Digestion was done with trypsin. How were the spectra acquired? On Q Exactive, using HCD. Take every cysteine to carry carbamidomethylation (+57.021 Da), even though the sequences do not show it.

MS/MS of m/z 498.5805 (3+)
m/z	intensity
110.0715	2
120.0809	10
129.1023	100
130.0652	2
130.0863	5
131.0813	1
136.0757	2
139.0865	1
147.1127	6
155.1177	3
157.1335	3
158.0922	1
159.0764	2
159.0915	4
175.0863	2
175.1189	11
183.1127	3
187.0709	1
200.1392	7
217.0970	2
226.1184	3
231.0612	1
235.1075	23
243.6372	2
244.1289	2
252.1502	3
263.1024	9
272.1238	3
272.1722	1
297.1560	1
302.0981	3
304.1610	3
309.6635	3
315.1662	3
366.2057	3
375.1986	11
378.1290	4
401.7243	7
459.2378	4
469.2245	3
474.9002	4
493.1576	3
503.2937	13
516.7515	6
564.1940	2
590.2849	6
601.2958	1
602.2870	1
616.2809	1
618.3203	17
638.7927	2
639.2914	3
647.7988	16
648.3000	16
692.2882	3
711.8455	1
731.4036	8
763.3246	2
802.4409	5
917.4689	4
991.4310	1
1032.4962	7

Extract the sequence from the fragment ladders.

Precursor neutral mass is 1492.720 Da (m/z 498.5805, charge state 3+).

y series | from C-terminus | start H2O + H+ (19.018):
y1 175.1189: +156.1011 = R
y2 304.1610: +129.0421 = E
y3 375.1986: +71.0376 = A
y4 503.2937: +128.0951 = K
y5 618.3203: +115.0266 = D
y6 731.4036: +113.0833 = L/I
y7 802.4409: +71.0373 = A
y8 917.4689: +115.0280 = D
y9 1032.4962: +115.0273 = D
Remainder from the last y ion to MH+: 461.23 = a stretch of undetermined residues

From the N-terminus, the b series, with one proton (1.007) as its origin:
b2 200.1392: +199.1319 = a gap that may be A + K (this step gives no order)
b3 315.1662: +115.0270 = D
b ion 692.2882: +377.1220 = a stretch of undetermined residues
b ion 763.3246: +71.0364 = A
b ion 991.4310: +228.1064 = a gap that may be D + L/I, or E + V, or M + P (this step gives no order)

Given the precursor mass, the b ion at 315.1662 and the y ion at 1032.4962 break bonds that are 147.07 apart: F

So far the sequence reads (199.1319 Da)DFDDALDKAER, with masses in place of the unread parts. Each L may be isoleucine.

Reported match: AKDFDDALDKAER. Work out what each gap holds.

Gap 199.1319 -> AK (199.132)
Its calculated mass is 1492.716 Da, and the precursor gives 1492.720.

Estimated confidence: 0.99
Peak assignments:
175.1189: y1 +R
304.1610: y2 +E
375.1986: y3 +A
503.2937: y4 +K
252.1502: y4 2+
618.3203: y5 +D
309.6635: y5 2+
731.4036: y6 +L
366.2057: y6 2+
802.4409: y7 +A
401.7243: y7 2+
917.4689: y8 +D
459.2378: y8 2+
1032.4962: y9 +D
516.7515: y9 2+
590.2849: y10 2+ +F
647.7988: y11 2+ +D
711.8455: y12 2+ +K
474.9002: y12 3+
200.1392: b2 +AK
315.1662: b3 +D
692.2882: b6 +FDD
763.3246: b7 +A
991.4310: b9 +LD
158.0922: y1-NH3
243.6372: y4-NH3 2+
601.2958: y5-NH3
638.7927: y11-H2O 2+
639.2914: y11-NH3 2+
183.1127: b2-NH3
297.1560: b3-H2O
159.0764: internal-DA-CO
187.0709: internal-DA
231.0612: internal-DD
235.1075: internal-DF-CO
244.1289: internal-KD
263.1024: internal-DF
302.0981: internal-DDA
378.1290: internal-DFD
493.1576: internal-DFDD
120.0809: imm(F)
648.3000: y11 2+ iso1